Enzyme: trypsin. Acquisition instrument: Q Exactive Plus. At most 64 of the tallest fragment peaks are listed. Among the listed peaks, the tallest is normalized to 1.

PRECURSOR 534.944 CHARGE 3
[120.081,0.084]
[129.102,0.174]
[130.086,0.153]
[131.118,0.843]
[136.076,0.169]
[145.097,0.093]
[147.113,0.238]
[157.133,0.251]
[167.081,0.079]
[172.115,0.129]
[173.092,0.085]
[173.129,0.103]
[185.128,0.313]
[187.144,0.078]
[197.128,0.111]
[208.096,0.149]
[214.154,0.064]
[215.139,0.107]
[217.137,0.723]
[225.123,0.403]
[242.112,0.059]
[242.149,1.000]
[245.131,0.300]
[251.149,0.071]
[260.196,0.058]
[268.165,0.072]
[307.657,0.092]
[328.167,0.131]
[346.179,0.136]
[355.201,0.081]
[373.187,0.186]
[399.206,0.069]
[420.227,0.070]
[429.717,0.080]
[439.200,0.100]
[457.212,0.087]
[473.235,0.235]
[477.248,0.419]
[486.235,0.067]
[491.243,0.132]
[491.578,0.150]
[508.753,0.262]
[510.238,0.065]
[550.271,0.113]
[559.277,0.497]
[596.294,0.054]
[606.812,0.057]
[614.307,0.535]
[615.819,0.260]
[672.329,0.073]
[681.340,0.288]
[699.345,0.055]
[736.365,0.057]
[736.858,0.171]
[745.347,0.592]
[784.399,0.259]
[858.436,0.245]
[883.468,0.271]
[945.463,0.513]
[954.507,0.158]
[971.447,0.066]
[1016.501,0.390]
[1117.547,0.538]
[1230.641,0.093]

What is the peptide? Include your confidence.
LQMLTASIMHGC[Carbamidomethyl]IK
Assignment confidence: 99%
Runners-up: nothing close

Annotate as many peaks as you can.
129.102 [y1-H2O] | 130.086 [y1-NH3] | 145.097 [TA-CO internal] | 147.113 [y1] | 173.092 [TA internal] | 187.144 [LT-CO internal] | 197.128 [LT-H2O internal] | 214.154 [a2] | 215.139 [LT internal] | 217.137 [ML-CO internal] | 225.123 [b2-NH3] | 242.149 [b2] | 245.131 [ML internal] | 260.196 [y2] | 307.657 [y5 2+] | 328.167 [MLT-H2O internal] | 346.179 [MLT internal] | 373.187 [b3] | 420.227 [y3] | 429.717 [y7 2+] | 473.235 [y8 2+] | 477.248 [y4] | 508.753 [y9 2+] | 550.271 [y10-H2O 2+] | 559.277 [y10 2+] | 606.812 [y11-H2O 2+] | 614.307 [y5] | 615.819 [y11 2+] | 681.340 [y12 2+] | 736.365 [y13-H2O 2+] | 736.858 [y13-NH3 2+] | 745.347 [y6] | 858.436 [y7] | 945.463 [y8] | 1016.501 [y9] | 1117.547 [y10] | 1230.641 [y11]